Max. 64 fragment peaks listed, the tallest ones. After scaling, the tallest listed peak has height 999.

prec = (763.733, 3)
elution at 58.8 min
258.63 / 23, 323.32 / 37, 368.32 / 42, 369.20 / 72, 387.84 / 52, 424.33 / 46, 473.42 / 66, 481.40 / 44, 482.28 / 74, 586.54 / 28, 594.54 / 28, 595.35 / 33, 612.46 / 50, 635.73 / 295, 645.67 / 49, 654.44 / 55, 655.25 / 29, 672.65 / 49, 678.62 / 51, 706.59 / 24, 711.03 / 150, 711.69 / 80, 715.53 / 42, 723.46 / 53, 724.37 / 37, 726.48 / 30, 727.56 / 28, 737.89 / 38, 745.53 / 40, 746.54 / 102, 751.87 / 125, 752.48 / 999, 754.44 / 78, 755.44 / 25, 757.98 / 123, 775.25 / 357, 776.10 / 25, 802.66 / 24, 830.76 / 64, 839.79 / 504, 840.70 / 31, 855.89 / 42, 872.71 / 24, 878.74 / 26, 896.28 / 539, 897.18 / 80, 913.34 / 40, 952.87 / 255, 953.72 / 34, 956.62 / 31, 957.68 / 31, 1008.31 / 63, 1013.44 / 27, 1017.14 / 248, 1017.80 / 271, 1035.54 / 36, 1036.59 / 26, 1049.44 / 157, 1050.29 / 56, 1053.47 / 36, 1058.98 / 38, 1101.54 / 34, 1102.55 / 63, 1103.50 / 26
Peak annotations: 896.28 y14++ | 839.79 y13++ | 775.25 y12++ | 635.73 y15+++ | 952.87 y15++ | 1017.14 y16++ | 711.03 y11++ | 757.98 precursor-H2O+++ | 654.44 y10++ | 595.35 b5-NH3
What it could be:
- QQELLEKLQLYEEENARR (prob. 0.99)
Elemental formula: C98H161N29O34
Observed mass: 2288.177 Da
Order not fixed by the main ion series: Q9-R18

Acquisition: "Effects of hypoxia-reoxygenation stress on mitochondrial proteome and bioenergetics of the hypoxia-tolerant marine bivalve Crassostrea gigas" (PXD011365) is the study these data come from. Origin (species): Magallana gigas. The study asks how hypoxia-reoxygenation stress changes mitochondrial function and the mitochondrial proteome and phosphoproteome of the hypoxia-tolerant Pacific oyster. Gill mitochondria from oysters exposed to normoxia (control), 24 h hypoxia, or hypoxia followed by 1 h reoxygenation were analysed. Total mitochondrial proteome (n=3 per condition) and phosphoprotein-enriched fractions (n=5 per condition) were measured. The sample: material: gill mitochondria. Protein digestion was performed with trypsin. Fragmentation was done with CID. Fragment tolerance: 0.5 m/z.